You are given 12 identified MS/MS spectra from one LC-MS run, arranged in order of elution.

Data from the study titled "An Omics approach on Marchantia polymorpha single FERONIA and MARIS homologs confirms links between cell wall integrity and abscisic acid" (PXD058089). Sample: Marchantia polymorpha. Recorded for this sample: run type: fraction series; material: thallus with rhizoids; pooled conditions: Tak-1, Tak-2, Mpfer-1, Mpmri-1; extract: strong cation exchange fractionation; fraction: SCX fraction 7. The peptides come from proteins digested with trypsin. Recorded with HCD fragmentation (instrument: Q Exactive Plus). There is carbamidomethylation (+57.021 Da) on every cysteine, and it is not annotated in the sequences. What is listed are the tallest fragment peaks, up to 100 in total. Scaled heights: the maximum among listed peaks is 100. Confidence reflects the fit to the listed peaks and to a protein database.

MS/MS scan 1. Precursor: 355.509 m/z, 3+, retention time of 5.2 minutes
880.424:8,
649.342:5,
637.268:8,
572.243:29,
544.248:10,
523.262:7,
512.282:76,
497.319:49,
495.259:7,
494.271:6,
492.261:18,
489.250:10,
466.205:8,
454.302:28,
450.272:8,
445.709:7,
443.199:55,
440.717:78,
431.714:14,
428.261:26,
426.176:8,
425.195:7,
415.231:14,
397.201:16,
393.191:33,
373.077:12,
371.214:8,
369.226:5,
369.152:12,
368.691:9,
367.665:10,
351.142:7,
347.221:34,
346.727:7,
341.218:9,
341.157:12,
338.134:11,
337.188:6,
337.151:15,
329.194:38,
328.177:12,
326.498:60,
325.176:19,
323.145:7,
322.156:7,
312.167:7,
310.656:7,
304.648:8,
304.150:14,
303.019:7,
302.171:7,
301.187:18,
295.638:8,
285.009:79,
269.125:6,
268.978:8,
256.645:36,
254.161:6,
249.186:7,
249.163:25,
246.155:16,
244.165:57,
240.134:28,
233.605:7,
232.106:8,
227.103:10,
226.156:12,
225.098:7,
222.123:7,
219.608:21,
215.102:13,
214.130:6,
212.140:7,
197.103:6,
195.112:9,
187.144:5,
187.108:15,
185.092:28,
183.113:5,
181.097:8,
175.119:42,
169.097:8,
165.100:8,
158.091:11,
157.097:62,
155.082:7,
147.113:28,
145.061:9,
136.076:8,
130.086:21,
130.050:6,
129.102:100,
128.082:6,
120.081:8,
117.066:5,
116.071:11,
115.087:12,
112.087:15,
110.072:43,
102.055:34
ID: SPSGSHPNGPK
Conf.: high
Competing matches: none
Calculated monoisotopic mass: 1063.5047 Da
Protein's organism: Marchantia polymorpha
Neutral mass: 1063.505 Da
Residues whose order the peaks leave open: none
Identified fragments: 110.072 [H immonium], 129.102 [y_1-H2O], 130.086 [y_1-NH3], 147.113 [y_1], 157.097 [a_2], 185.092 [b_2], 226.156 [y_2-H2O], 244.165 [y_2], 256.645 [y_5^2+], 269.125 [int. PNG], 301.187 [y_3], 325.176 [y_6^2+], 326.498 [y_10^3+], 368.691 [y_7^2+], 369.152 [int. SGSH], 397.201 [y_8^2+], 415.231 [y_4], 431.714 [y_9-H2O^2+], 440.717 [y_9^2+], 466.205 [int. PSGSH], 495.259 [y_5-NH3], 512.282 [y_5], 649.342 [y_6], 880.424 [y_9]

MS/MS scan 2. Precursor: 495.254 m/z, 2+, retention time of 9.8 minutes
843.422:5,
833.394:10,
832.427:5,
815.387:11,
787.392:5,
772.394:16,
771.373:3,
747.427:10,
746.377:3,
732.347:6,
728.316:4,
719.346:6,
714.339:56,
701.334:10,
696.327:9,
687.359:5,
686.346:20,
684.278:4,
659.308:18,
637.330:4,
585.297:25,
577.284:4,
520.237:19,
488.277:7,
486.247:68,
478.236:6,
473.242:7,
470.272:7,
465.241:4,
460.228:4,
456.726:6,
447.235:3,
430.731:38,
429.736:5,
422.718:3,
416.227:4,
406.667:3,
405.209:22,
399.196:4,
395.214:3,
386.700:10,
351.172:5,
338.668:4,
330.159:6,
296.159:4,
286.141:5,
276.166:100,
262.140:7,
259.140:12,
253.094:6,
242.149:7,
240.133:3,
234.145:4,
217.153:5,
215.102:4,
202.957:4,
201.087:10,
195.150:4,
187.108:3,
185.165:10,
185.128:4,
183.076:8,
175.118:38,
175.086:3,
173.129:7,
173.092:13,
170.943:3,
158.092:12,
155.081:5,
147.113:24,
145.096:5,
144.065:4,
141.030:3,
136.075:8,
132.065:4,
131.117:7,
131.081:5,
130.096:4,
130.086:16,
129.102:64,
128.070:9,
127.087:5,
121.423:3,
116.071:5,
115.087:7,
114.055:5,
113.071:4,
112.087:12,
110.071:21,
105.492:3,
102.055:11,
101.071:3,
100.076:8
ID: EALRDETR
Conf.: high
Competing matches: none
Calculated monoisotopic mass: 988.4938 Da
Neutral mass: 988.493 Da
Residues whose order the peaks leave open: none
Identified fragments: 102.055 [a_1], 112.087 [R-NH3 immonium], 158.092 [y_1-NH3], 173.092 [a_2], 175.118 [y_1], 183.076 [b_2-H2O], 185.128 [int. AL], 201.087 [b_2], 259.140 [y_2-NH3], 276.166 [y_2], 296.159 [b_3-H2O], 330.159 [y_5-NH3^2+], 338.668 [y_5^2+], 386.700 [y_6-NH3^2+], 395.214 [y_6^2+], 399.196 [b_7-H2O^2+], 405.209 [y_3], 430.731 [y_7^2+], 470.272 [b_4], 486.247 [prec-H2O^2+], 520.237 [y_4], 585.297 [b_5], 659.308 [y_5-NH3], 686.346 [a_6], 696.327 [b_6-H2O], 714.339 [b_6], 772.394 [y_6-NH3], 787.392 [a_7], 815.387 [b_7], 843.422 [y_7-NH3]

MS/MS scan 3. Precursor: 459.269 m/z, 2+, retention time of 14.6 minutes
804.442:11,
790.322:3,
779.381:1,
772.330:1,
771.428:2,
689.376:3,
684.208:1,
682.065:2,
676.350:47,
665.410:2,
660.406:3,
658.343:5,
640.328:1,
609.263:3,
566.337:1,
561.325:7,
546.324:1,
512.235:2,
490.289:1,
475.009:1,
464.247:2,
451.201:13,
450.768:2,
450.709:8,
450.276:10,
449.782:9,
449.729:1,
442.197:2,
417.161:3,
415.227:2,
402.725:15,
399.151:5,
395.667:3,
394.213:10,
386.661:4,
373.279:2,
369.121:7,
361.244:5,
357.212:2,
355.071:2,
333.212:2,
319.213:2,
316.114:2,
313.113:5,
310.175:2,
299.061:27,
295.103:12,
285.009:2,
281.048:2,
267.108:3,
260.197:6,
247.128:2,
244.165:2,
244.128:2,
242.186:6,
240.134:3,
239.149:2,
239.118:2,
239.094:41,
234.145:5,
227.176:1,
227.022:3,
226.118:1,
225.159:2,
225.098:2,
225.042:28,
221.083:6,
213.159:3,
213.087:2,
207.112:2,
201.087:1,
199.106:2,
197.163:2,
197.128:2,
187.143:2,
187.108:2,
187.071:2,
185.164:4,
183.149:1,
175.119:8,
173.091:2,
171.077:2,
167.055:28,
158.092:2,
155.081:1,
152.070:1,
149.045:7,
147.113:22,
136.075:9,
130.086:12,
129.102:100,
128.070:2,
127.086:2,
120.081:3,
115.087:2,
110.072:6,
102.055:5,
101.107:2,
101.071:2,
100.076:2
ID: LKDAETLK
Conf.: high
Competing matches: none
Calculated monoisotopic mass: 916.5229 Da
Protein's organism: Marchantia polymorpha
Neutral mass: 916.523 Da
Residues whose order the peaks leave open: none
Identified fragments: 101.107 [K immonium], 102.055 [E immonium], 129.102 [y_1-H2O], 130.086 [y_1-NH3], 147.113 [y_1], 225.159 [b_2-NH3], 242.186 [b_2], 260.197 [y_2], 316.114 [int. DAE], 357.212 [b_3], 361.244 [y_3], 394.213 [y_7-NH3^2+], 402.725 [y_7^2+], 417.161 [int. DAET], 490.289 [y_4], 561.325 [y_5], 640.328 [b_6-H2O], 658.343 [b_6], 676.350 [y_6], 771.428 [b_7], 804.442 [y_7]

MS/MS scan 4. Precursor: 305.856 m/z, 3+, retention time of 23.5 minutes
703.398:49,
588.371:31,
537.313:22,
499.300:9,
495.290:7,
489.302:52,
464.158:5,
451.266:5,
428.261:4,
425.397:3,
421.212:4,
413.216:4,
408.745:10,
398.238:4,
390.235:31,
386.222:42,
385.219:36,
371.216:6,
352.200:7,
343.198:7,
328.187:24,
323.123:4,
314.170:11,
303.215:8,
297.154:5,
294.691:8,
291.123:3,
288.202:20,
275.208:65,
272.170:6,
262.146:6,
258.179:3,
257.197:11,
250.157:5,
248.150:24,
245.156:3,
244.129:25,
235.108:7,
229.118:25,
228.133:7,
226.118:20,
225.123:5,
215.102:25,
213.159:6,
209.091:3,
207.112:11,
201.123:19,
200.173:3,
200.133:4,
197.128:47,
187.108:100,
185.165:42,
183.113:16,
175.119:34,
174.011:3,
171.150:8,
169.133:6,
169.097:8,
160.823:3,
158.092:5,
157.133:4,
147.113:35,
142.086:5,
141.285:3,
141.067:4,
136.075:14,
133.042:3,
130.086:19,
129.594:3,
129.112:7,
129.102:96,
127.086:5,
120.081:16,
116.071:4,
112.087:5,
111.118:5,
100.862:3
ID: VIDVVDKK
Conf.: high
Competing matches: none
Calculated monoisotopic mass: 914.5437 Da
Protein's organism: Marchantia polymorpha
Neutral mass: 914.546 Da
Residues whose order the peaks leave open: none
Identified fragments: 129.102 [y_1-H2O], 129.594 [y_2-NH3^2+], 130.086 [y_1-NH3], 147.113 [y_1], 185.165 [a_2], 187.108 [y_3-NH3^2+], 201.123 [int. ID-CO], 213.159 [b_2], 215.102 [int. DV], 229.118 [int. ID], 244.129 [int. DK], 245.156 [y_4^2+], 257.197 [y_2-H2O], 258.179 [y_2-NH3], 275.208 [y_2], 294.691 [y_5^2+], 314.170 [int. DVV], 328.187 [b_3], 343.198 [y_6-H2O^2+], 352.200 [y_6^2+], 390.235 [y_3], 408.745 [y_7^2+], 489.302 [y_4], 588.371 [y_5], 703.398 [y_6]

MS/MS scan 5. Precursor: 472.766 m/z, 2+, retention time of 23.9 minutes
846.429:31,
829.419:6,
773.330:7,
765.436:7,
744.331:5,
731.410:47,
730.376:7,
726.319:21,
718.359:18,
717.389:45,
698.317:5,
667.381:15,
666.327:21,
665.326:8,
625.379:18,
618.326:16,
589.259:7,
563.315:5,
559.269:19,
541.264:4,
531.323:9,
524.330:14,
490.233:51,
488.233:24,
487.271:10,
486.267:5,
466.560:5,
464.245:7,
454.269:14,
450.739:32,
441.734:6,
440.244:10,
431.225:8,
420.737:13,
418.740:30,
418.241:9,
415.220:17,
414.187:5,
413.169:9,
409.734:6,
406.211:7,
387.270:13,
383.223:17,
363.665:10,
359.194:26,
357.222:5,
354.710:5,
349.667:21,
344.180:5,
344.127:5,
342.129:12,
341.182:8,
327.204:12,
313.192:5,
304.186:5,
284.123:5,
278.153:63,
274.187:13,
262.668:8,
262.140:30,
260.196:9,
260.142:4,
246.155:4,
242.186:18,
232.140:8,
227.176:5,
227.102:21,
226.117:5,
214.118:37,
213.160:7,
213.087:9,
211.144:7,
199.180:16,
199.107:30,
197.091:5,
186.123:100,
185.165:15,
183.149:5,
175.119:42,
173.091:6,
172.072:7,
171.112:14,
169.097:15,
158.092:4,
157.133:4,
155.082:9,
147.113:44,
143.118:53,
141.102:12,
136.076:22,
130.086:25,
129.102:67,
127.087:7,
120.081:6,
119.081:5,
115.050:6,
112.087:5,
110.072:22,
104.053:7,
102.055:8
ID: NVLKPDMK
Conf.: high
Competing matches: none
Calculated monoisotopic mass: 943.5161 Da
Protein's organism: Marchantia polymorpha
Neutral mass: 943.517 Da
Residues whose order the peaks leave open: N1-V2, P5-D6
Identified fragments: 104.053 [M immonium], 129.102 [y_1-H2O], 130.086 [y_1-NH3], 147.113 [y_1], 186.123 [a_2], 197.091 [b_2-NH3], 214.118 [b_2], 260.142 [y_2-H2O], 278.153 [y_2], 327.204 [b_3], 341.182 [int. KPD], 344.127 [int. PDM], 454.269 [int. LKPD], 490.233 [y_4], 618.326 [y_5], 667.381 [b_6], 731.410 [y_6]

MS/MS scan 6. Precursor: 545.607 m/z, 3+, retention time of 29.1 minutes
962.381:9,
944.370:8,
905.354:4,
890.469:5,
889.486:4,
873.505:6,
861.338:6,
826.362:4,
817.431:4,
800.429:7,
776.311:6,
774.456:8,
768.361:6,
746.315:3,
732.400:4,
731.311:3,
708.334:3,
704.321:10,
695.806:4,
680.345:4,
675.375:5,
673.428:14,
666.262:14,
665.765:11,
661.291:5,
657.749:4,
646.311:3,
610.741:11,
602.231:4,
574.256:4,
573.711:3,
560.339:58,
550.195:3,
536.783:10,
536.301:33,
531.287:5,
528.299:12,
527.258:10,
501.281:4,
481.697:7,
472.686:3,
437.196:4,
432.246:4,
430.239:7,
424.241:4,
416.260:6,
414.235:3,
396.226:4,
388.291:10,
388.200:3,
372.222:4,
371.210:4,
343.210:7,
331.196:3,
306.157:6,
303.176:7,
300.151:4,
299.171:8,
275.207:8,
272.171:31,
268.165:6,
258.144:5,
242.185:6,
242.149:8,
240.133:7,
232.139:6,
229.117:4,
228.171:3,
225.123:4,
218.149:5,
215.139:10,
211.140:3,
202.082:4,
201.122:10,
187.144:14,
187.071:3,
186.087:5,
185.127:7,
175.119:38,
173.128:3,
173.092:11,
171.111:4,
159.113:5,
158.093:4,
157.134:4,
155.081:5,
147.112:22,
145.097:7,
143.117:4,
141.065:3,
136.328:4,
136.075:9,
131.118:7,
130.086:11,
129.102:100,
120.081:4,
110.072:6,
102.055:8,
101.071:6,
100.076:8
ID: VKCNEDDTIGDLKK
Conf.: high
Competing matches: none
Calculated monoisotopic mass: 1633.7981 Da
Neutral mass: 1633.799 Da
Residues whose order the peaks leave open: N4-D6, G10-D11
Identified fragments: 102.055 [E immonium], 129.102 [y_1-H2O], 130.086 [y_1-NH3], 147.112 [y_1], 211.140 [b_2-NH3], 228.171 [b_2], 275.207 [y_2], 388.200 [b_3], 388.291 [y_3], 414.235 [int. GDLK], 472.686 [b_8-H2O^2+], 481.697 [b_8^2+], 560.339 [y_5], 673.428 [y_6], 695.806 [y_12-NH3^2+], 704.321 [y_12^2+], 746.315 [b_6], 768.361 [y_13^2+], 861.338 [b_7], 889.486 [y_8], 944.370 [b_8-H2O], 962.381 [b_8]

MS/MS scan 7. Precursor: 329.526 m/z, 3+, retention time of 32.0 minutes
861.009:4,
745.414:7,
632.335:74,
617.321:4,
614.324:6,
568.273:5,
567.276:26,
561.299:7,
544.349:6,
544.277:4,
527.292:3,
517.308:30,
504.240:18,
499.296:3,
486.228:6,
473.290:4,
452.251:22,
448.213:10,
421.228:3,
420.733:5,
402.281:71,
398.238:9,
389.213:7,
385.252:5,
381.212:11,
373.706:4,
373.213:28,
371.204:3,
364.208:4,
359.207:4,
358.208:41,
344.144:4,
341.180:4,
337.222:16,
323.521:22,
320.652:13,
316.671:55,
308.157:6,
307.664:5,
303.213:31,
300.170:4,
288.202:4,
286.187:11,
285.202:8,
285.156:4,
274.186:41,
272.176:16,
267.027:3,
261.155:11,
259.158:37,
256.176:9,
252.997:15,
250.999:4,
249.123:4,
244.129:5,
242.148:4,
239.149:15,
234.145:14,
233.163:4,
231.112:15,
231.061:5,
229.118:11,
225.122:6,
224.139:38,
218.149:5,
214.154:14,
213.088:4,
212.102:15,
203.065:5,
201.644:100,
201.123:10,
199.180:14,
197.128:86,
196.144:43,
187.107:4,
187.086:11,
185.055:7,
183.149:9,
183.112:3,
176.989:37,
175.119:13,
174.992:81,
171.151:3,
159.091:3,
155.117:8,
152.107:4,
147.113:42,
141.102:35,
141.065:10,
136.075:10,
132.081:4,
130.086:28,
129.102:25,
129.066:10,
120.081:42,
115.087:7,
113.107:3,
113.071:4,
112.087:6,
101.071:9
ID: QLIDDVRK
Conf.: high
Competing matches: none
Calculated monoisotopic mass: 985.5556 Da
Protein's organism: Marchantia polymorpha
Neutral mass: 985.556 Da
Residues whose order the peaks leave open: Q1-L2
Identified fragments: 101.071 [a_1], 112.087 [R-NH3 immonium], 129.102 [y_1-H2O], 130.086 [y_1-NH3], 147.113 [y_1], 201.123 [int. ID-CO], 201.644 [y_3^2+], 203.065 [int. DD-CO], 214.154 [a_2], 224.139 [b_2-H2O], 225.122 [b_2-NH3], 229.118 [int. ID], 231.061 [int. DD], 242.148 [b_2], 256.176 [int. VR], 259.158 [y_4^2+], 285.202 [y_2-H2O], 286.187 [y_2-NH3], 303.213 [y_2], 307.664 [y_5-H2O^2+], 308.157 [y_5-NH3^2+], 316.671 [y_5^2+], 323.521 [prec-H2O^3+], 337.222 [b_3-H2O], 344.144 [int. IDD], 364.208 [y_6-H2O^2+], 371.204 [int. DVR], 373.213 [y_6^2+], 385.252 [y_3-NH3], 402.281 [y_3], 420.733 [b_7^2+], 452.251 [b_4-H2O], 486.228 [int. DDVR], 499.296 [y_4-H2O], 517.308 [y_4], 567.276 [b_5-H2O], 614.324 [y_5-H2O], 632.335 [y_5], 745.414 [y_6]

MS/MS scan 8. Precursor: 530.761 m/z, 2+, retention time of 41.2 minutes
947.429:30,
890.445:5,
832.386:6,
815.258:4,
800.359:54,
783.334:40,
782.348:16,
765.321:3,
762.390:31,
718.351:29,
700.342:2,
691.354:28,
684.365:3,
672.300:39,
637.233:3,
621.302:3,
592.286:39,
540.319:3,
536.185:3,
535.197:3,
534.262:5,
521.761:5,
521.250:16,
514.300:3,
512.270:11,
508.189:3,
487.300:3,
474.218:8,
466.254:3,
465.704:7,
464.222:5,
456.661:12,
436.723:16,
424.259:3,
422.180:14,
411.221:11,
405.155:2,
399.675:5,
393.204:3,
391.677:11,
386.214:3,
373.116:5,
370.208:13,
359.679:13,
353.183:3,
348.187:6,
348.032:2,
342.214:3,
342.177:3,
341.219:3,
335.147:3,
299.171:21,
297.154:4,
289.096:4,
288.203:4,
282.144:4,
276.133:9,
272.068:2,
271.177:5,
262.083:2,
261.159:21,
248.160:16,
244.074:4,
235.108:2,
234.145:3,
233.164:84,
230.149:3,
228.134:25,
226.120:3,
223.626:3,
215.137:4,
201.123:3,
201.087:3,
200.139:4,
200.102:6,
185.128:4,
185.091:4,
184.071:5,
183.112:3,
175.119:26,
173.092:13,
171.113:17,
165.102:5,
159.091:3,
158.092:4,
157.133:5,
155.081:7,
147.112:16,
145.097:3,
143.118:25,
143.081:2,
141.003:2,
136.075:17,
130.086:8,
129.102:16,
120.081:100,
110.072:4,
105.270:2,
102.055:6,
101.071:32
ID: LFQCTYTK
Conf.: high
Competing matches: none
Calculated monoisotopic mass: 1059.5059 Da
Protein's organism: Marchantia polymorpha
Neutral mass: 1059.507 Da
Residues whose order the peaks leave open: none
Identified fragments: 101.071 [Q immonium], 120.081 [F immonium], 129.102 [y_1-H2O], 130.086 [y_1-NH3], 136.075 [Y immonium], 147.112 [y_1], 230.149 [y_2-H2O], 233.164 [a_2], 244.074 [int. CT-H2O], 248.160 [y_2], 261.159 [b_2], 262.083 [int. CT], 276.133 [int. FQ], 289.096 [int. QC], 391.677 [y_6-H2O^2+], 411.221 [y_3], 465.704 [y_7-NH3^2+], 474.218 [y_7^2+], 512.270 [y_4], 672.300 [y_5], 782.348 [y_6-H2O], 783.334 [y_6-NH3], 800.359 [y_6], 947.429 [y_7]
Probably mixed in: GLQAVAVSCR/2 at m/z 530.78, with 171.113 [b_2], 175.119 [y_1], 299.171 [b_3], 335.147 [y_2], 370.208 [b_4], 422.180 [y_3], 521.250 [y_4], 592.286 [y_5], 691.354 [y_6], 762.390 [y_7], 890.445 [y_8]

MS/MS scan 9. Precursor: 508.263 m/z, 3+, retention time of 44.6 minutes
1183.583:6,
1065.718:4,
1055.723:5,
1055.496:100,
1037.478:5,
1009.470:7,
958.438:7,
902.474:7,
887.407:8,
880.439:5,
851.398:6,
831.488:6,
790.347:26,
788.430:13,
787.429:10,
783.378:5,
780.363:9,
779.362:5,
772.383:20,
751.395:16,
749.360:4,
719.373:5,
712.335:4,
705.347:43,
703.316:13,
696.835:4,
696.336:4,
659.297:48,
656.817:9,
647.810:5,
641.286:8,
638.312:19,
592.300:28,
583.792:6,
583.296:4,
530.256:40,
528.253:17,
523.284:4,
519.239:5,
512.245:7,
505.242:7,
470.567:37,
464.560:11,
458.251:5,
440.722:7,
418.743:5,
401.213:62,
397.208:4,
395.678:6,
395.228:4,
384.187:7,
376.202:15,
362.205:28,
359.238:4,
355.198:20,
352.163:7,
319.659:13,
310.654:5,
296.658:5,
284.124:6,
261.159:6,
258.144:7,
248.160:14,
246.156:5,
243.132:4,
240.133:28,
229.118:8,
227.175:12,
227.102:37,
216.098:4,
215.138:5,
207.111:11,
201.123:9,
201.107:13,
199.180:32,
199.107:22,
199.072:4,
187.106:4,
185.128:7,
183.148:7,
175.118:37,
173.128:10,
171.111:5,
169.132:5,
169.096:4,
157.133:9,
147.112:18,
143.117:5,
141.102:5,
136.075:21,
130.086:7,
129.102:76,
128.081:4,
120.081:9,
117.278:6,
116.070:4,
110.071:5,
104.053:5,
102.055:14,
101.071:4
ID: IPEKPADIEEPER
Conf.: high
Competing matches: none
Calculated monoisotopic mass: 1521.7675 Da
Neutral mass: 1521.767 Da
Residues whose order the peaks leave open: P11-E12
Identified fragments: 102.055 [E immonium], 141.102 [int. PA-CO], 169.096 [int. PA], 175.118 [y_1], 183.148 [a_2], 199.107 [int. PE-CO], 201.107 [y_3^2+], 201.123 [int. DI-CO], 215.138 [int. IE-CO], 227.102 [int. PE], 229.118 [int. DI], 240.133 [int. EK-H2O], 243.132 [int. IE], 258.144 [int. EK], 284.124 [int. PAD], 355.198 [int. PEK], 376.202 [b_7^2+], 384.187 [y_3-NH3], 397.208 [int. PADI], 401.213 [y_3], 470.567 [y_12^3+], 512.245 [y_4-H2O], 523.284 [int. PEKPA], 528.253 [y_9^2+], 530.256 [y_4], 583.296 [y_10-H2O^2+], 583.792 [y_10-NH3^2+], 592.300 [y_10^2+], 638.312 [int. PEKPAD], 641.286 [y_5-H2O], 647.810 [y_11-H2O^2+], 656.817 [y_11^2+], 659.297 [y_5], 696.336 [y_12-H2O^2+], 696.835 [y_12-NH3^2+], 705.347 [y_12^2+], 751.395 [b_7], 772.383 [y_6], 887.407 [y_7], 958.438 [y_8], 1037.478 [y_9-H2O], 1055.496 [y_9], 1183.583 [y_10]

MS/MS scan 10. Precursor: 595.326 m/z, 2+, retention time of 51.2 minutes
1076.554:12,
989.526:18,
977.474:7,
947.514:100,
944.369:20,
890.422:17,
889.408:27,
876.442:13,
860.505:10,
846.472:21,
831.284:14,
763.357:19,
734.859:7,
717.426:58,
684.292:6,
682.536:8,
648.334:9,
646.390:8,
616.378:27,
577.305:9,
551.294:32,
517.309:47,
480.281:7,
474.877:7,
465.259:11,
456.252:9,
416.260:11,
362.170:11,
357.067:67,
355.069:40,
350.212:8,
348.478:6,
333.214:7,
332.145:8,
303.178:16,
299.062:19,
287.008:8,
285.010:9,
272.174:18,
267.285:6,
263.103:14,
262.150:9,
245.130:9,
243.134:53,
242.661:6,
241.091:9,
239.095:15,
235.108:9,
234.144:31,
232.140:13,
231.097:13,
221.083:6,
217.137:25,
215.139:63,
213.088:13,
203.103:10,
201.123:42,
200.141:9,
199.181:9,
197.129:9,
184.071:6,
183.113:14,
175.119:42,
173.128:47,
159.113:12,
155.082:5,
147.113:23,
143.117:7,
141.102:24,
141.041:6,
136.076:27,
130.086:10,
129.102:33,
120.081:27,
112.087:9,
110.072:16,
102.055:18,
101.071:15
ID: LETETVTLAGR
Conf.: high
Competing matches: none
Calculated monoisotopic mass: 1188.6350 Da
Protein's organism: Marchantia polymorpha
Neutral mass: 1188.637 Da
Residues whose order the peaks leave open: none
Identified fragments: 102.055 [E immonium], 112.087 [R-NH3 immonium], 175.119 [y_1], 215.139 [a_2], 232.140 [y_2], 243.134 [b_2], 303.178 [y_3], 332.145 [int. TET], 350.212 [y_7-H2O^2+], 416.260 [y_4], 465.259 [y_9-H2O^2+], 517.309 [y_5], 616.378 [y_6], 717.426 [y_7], 846.472 [y_8], 947.514 [y_9], 1076.554 [y_10]

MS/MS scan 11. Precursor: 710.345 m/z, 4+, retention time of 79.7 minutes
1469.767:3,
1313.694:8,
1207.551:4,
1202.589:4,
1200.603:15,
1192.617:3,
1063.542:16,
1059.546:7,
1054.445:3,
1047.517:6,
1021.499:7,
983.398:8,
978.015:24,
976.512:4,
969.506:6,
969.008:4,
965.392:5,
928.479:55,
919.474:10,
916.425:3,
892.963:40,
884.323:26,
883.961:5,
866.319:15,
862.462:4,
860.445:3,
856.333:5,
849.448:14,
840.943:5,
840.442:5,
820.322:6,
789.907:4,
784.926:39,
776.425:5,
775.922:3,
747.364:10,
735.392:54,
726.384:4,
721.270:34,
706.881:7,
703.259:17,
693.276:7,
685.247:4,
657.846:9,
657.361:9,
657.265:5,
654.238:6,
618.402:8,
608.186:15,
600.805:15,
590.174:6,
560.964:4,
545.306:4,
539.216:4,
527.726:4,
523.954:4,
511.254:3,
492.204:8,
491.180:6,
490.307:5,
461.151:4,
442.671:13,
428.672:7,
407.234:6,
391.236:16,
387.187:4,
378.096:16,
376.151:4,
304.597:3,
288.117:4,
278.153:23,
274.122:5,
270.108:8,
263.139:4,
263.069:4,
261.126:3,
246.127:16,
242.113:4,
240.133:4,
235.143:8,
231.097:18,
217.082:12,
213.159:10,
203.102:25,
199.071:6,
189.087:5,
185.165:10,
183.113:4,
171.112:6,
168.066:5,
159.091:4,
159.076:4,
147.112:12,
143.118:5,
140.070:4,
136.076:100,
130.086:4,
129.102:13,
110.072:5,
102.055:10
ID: TEDDM[Oxidation]LYVASEVGVLHSNEDKVIMK
Conf.: high
Competing matches: none
Calculated monoisotopic mass: 2837.3463 Da
Protein's organism: Marchantia polymorpha
Neutral mass: 2837.351 Da
Residues whose order the peaks leave open: T1-E2, E19-D20
Identified fragments: 102.055 [E immonium], 110.072 [H immonium], 129.102 [y_1-H2O], 130.086 [y_1-NH3], 136.076 [Y immonium], 143.118 [int. VA-CO], 147.112 [y_1], 159.076 [int. AS], 171.112 [int. VA], 185.165 [int. VL-CO], 189.087 [int. SE-CO], 199.071 [int. SE-H2O], 203.102 [a_2], 213.159 [int. VL], 217.082 [int. SE], 231.097 [b_2], 235.143 [int. YV-CO], 261.126 [y_2-NH3], 263.069 [int. DM[Oxidation]], 263.139 [int. YV], 270.108 [int. ASE-H2O], 278.153 [y_2], 288.117 [int. ASE], 376.151 [int. DM[Oxidation]L], 378.096 [int. DDM[Oxidation]], 387.187 [int. VASE], 391.236 [y_3], 461.151 [b_4], 490.307 [y_4], 491.180 [int. DDM[Oxidation]L], 539.216 [int. DM[Oxidation]LY], 590.174 [b_5-H2O], 600.805 [y_10^2+], 608.186 [b_5], 618.402 [y_5], 693.276 [a_6], 703.259 [b_6-H2O], 706.881 [y_12^2+], 721.270 [b_6], 726.384 [y_13-H2O^2+], 735.392 [y_13^2+], 775.922 [y_14-H2O^2+], 776.425 [y_14-H2O^2+ M+1], 784.926 [y_14^2+], 840.442 [y_15-H2O^2+], 840.943 [y_15-H2O^2+ M+1], 849.448 [y_15^2+], 862.462 [y_7], 866.319 [b_7-H2O], 883.961 [y_16-H2O^2+], 892.963 [y_16^2+], 919.474 [y_17-H2O^2+], 928.479 [y_17^2+], 965.392 [b_8-H2O], 969.008 [y_18-H2O^2+], 969.506 [y_18-NH3^2+], 976.512 [y_8], 978.015 [y_18^2+], 983.398 [b_8], 1054.445 [b_9], 1059.546 [y_19^2+], 1063.542 [y_9], 1200.603 [y_10], 1313.694 [y_11], 1469.767 [y_13]

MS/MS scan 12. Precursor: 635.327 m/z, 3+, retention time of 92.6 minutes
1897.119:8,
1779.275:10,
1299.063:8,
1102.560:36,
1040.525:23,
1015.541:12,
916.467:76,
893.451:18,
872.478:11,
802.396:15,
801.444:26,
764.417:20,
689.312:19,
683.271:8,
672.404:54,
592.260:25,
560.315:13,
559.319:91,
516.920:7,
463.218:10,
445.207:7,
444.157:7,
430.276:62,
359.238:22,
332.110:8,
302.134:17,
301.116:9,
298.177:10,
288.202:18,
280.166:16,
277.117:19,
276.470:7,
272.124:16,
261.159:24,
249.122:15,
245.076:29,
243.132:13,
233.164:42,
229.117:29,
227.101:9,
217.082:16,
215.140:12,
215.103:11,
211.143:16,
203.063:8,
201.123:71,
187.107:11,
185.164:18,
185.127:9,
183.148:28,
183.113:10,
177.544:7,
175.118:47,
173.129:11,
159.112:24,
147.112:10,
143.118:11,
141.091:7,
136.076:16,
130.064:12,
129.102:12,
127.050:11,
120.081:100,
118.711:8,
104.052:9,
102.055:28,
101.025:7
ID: FLSDEPISVDELEAAIR
Conf.: high
Competing matches: none
Calculated monoisotopic mass: 1902.9575 Da
Neutral mass: 1902.959 Da
Residues whose order the peaks leave open: F1-L2, S3-D4
Identified fragments: 102.055 [E immonium], 120.081 [F immonium], 159.112 [int. SV-CO], 173.129 [int. LS-CO], 175.118 [y_1], 183.113 [int. LS-H2O], 183.148 [int. PI-CO], 185.127 [int. AI], 187.107 [int. SV], 201.123 [int. LS], 211.143 [int. PI], 215.103 [int. VD], 215.140 [int. EL-CO], 217.082 [int. DE-CO], 227.101 [int. EP], 233.164 [a_2], 243.132 [int. EL], 245.076 [int. DE], 261.159 [b_2], 272.124 [int. EAA], 280.166 [y_5^2+], 288.202 [y_2], 298.177 [int. PIS], 302.134 [int. SVD], 332.110 [int. SDE], 359.238 [y_3], 430.276 [y_4], 445.207 [b_4-H2O], 463.218 [b_4], 559.319 [y_5], 592.260 [b_5], 672.404 [y_6], 689.312 [b_6], 801.444 [y_7], 802.396 [b_7], 916.467 [y_8], 1015.541 [y_9]